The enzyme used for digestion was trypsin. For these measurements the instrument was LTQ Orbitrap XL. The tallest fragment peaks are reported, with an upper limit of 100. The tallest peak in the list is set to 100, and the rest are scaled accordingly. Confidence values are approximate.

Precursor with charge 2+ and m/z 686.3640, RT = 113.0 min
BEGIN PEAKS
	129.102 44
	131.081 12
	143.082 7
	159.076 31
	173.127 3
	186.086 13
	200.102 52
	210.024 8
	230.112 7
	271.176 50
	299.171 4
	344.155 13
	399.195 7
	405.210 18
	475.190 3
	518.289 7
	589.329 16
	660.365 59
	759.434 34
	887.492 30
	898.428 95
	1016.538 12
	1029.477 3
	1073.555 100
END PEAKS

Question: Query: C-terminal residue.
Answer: Arginine (R)

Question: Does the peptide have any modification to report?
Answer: The answer is no.

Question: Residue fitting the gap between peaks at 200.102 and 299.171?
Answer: Spacing 99.069 -> valine (V), residue mass 99.068.

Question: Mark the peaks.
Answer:
ion	m/z
b2	143.082
b3	200.102
a4	271.176
b4	299.171
y3	405.210
y4	518.289
y5	589.329
y6	660.365
y7	759.434
y8	887.492
y9	1016.538
y10	1073.555

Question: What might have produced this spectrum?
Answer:
1) AAGVGEQVAAITER	0.99

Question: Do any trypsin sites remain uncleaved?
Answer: The peptide contains none.

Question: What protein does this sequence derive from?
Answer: Phosphoserine phosphatase (serB, Q88DB8), residues 224 to 237.

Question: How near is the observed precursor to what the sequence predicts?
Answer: With a calculated m/z of 686.3650, the error comes to -1.4 ppm.